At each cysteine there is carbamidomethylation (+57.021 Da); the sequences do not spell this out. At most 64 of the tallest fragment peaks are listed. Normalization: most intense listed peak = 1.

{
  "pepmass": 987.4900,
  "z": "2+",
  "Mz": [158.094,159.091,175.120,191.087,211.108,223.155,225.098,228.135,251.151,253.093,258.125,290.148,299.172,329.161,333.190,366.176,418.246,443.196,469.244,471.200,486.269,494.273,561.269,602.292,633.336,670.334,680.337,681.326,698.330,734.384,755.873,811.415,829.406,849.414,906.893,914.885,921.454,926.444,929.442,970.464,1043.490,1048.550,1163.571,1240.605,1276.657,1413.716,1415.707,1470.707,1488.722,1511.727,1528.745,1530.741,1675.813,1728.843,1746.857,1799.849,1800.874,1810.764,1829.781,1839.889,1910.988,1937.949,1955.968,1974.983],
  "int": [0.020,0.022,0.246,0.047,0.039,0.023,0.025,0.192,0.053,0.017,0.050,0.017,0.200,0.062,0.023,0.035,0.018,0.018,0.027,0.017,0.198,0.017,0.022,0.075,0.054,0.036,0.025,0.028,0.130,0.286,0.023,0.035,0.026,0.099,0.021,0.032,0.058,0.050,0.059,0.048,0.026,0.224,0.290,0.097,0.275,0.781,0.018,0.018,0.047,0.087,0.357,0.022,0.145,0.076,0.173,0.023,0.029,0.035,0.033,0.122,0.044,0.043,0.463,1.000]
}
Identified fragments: 175.120 y1, 290.148 y2, 486.269 y4, 633.336 y5, 734.384 y6, 849.414 y7, 1048.550 y9, 1163.571 y10, 1276.657 y11, 1413.716 y12, 1528.745 y13, 1675.813 y14, 1746.857 y15, 228.135 b2, 299.172 b3, 561.269 b5, 698.330 b6, 811.415 b7, 926.444 b8, 1240.605 b11, 1488.722 b13, 1799.849 b16, 158.094 y1-NH3, 469.244 y4-NH3, 1511.727 y13-NH3, 755.873 y13-H2O 2+, 829.406 y14-H2O 2+, 1728.843 y15-H2O, 929.442 y16-NH3 2+, 211.108 b2-NH3, 1470.707 b13-H2O, 670.334 a6, 223.155 int. HL-CO, 225.098 int. N[Deamidated]H-CO, 251.151 int. HL, 253.093 int. N[Deamidated]H, 366.176 int. N[Deamidated]HL, 471.200 int. AFN[Deamidated]H, 494.273 int. HLDK
Sequence: VQAFN[Deamidated]HLDKADTFPVDR (prob. 0.99)
Mods: deamidation on N5; Elemental formula: C88H132N24O28; Cleavages seen: 13 of 16; Species: Streptomyces rimosus; Neutral mass: 1972.965 Da; Residues whose order the peaks leave open: V1-Q2, K9-A10, P14-V15

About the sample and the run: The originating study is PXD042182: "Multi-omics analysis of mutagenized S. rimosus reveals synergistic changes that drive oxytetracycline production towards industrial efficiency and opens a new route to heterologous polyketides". The sample material stems from Streptomyces rimosus subsp. rimosus. Proteins were proteolysed with trypsin. Data acquired on Q Exactive HF. The software merged each recognised isotope cluster into one peak at charge 1.